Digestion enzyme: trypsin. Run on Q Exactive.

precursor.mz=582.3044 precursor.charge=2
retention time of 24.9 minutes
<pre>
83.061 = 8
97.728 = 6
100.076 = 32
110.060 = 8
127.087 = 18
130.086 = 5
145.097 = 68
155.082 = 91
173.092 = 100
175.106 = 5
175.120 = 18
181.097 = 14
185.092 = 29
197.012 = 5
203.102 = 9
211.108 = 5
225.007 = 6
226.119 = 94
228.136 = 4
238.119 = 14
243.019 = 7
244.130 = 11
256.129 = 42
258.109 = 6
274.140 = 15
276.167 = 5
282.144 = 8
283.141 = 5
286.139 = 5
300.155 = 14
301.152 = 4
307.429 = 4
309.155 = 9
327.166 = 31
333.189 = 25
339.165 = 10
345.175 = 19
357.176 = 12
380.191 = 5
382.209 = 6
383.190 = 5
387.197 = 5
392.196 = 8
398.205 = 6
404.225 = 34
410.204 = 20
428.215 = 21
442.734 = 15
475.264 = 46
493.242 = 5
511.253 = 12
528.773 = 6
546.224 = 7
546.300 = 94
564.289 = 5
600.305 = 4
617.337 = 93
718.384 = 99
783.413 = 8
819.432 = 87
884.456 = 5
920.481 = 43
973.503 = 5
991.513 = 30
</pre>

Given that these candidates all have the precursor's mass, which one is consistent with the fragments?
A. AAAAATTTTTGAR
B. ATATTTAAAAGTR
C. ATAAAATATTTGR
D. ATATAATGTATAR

Option: B; peptide: ATATTTAAAAGTR.

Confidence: firm
Annotated peaks:
145.097: a2
155.082: b2-H2O
173.092: b2
175.106: internal TT-CO
175.120: y1
185.092: internal TT-H2O
203.102: internal TT
226.119: b3-H2O
244.130: b3
256.129: internal TAT-H2O
274.140: internal TAT
276.167: y2
301.152: internal AAGT
327.166: b4-H2O
333.189: y3
345.175: b4
387.197: y4-NH3
404.225: y4
428.215: b5-H2O
475.264: y5
546.300: y6
600.305: b7-H2O
617.337: y7
718.384: y8
819.432: y9
920.481: y10
973.503: y11-H2O
991.513: y11